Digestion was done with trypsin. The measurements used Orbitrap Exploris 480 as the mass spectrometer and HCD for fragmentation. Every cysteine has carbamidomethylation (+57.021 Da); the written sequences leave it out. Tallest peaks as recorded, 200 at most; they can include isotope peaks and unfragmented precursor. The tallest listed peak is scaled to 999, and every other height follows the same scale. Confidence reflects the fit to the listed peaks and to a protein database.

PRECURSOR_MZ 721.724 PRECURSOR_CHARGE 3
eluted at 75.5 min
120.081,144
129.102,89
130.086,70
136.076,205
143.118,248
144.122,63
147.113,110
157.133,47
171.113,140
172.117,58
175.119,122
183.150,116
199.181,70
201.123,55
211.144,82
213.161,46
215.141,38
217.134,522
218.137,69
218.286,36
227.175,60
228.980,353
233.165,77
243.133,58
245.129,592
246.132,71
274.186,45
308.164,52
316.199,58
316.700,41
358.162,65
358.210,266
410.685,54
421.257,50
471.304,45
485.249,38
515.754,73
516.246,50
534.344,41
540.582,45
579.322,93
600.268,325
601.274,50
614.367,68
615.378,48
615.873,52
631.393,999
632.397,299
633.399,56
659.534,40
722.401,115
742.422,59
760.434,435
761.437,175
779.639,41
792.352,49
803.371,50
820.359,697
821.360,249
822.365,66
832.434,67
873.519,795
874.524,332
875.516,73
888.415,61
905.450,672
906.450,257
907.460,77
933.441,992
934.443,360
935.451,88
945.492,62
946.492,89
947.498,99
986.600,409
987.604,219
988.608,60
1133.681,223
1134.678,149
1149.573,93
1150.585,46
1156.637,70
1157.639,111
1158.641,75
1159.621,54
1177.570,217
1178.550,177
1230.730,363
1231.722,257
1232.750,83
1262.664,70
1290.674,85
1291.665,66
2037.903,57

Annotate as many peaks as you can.
175.119: y1; 274.186: y2; 421.257: y3; 534.344: y4; 631.393: y5; 316.199: y5^2+; 760.434: y6; 873.519: y7; 986.600: y8; 1133.681: y9; 1230.730: y10; 615.873: y10^2+; 485.249: b4; 600.268: b5; 820.359: b7; 410.685: b7^2+; 933.441: b8; 515.754: b9^2+; 1177.570: b10; 1290.674: b11; 945.492: b16^2+; 614.367: y5-17; 742.422: y6-18; 905.450: a8; 1149.573: a10; 143.118: internal GL-28; 171.113: internal GL; 183.150: internal LP-28; 199.181: internal II-28; 211.144: internal LP; 215.141: internal IE-28; 217.134: internal PF-28; 227.175: internal II; 243.133: internal IE; 245.129: internal PF; 358.210: internal LPF; 120.081: immonium F; 136.076: immonium Y; 144.122: internal GL-28 isotope; 218.137: internal PF-28 isotope; 246.132: internal PF isotope; 316.700: y5^2+ isotope; 601.274: b5 isotope; 632.397: y5 isotope; 633.399: y5 2nd isotope; 761.437: y6 isotope; 821.360: b7 isotope; 822.365: b7 2nd isotope; 874.524: y7 isotope; 906.450: a8 isotope; 907.460: a8 2nd isotope; 934.443: b8 isotope; 935.451: b8 2nd isotope; 987.604: y8 isotope; 988.608: y8 2nd isotope; 1134.678: y9 isotope; 1150.585: a10 isotope

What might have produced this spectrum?
  REAQDYGLPFIIEPLFVR, probability 99%

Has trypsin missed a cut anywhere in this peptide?
Cleavage did not occur after R1; the total is 1.

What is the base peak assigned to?
m/z 631.393 is labelled y5, which refers to the last 5 residues (PLFVR), charge 1+.